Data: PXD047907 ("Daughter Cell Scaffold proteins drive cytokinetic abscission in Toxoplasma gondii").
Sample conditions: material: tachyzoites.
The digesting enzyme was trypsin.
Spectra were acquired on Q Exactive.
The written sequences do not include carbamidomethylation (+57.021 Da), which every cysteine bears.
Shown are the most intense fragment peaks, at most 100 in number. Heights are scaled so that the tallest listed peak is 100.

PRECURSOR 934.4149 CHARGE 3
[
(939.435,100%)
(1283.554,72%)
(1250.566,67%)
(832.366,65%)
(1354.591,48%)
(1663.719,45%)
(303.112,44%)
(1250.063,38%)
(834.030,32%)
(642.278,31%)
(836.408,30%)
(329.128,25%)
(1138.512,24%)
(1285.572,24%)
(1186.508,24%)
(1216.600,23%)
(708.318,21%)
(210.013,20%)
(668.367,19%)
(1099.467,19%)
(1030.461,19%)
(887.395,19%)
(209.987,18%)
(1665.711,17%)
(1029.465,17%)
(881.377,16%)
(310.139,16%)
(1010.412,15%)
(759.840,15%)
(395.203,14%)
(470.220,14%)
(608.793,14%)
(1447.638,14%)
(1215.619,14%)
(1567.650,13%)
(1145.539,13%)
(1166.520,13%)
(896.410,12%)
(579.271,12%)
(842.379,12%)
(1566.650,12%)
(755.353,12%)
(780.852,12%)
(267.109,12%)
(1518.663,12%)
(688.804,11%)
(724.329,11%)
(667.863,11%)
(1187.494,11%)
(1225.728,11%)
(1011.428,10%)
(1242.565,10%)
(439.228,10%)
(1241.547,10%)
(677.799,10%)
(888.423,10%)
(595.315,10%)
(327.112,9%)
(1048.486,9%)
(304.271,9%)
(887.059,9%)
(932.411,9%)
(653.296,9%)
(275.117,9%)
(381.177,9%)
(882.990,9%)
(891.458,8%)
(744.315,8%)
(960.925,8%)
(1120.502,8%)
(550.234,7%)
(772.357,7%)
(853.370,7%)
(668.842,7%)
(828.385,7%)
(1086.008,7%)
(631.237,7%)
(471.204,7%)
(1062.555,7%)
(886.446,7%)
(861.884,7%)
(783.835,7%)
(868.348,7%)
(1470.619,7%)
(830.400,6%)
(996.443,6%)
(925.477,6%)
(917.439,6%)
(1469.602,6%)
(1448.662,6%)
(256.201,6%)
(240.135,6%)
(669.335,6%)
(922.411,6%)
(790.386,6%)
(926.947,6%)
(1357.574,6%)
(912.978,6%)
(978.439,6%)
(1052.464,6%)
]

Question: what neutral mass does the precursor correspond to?
2800.223 Da, calculated as (m/z − 1.00728) × 3.

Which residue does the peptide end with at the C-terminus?
Arginine, R.

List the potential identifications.
AACPACLHEKPPDAPSCPSCGVTYR, probability 0.99

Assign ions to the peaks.
int. HE 267.109; a(3) 275.117; b(3) 303.112; int. PPD 310.139; int. ACP 329.128; int. PPDA 381.177; int. HEK 395.203; y(3) 439.228; y(8)^2+ 470.220; b(5) 471.204; y(9)^2+ 550.234; int. PACLH 579.271; y(5) 595.315; b(6) 631.237; y(11)^2+ 642.278; y(12)^2+ 677.799; b(13)^2+ 724.329; b(7) 744.315; y(6) 755.353; b(14)^2+ 759.840; y(14)^2+ 783.835; y(15)^2+ 832.366; y(7) 842.379; b(8) 881.377; y(23)^3+ 887.059; y(16)-18^2+ 887.395; y(16)^2+ 896.410; y(8)-17 922.411; y(8) 939.435; y(17)^2+ 960.925; b(9) 1010.412; y(18)^2+ 1029.465; y(19)^2+ 1086.008; y(9) 1099.467; b(10)-18 1120.502; b(10) 1138.512; y(10) 1186.508; y(22)-17^2+ 1241.547; y(22)^2+ 1250.063; y(22)^2+ isotope 1250.566; y(11) 1283.554; y(12) 1354.591; b(13) 1447.638; y(13) 1469.602; b(14) 1518.663; y(14) 1566.650; y(14) isotope 1567.650; y(15) 1663.719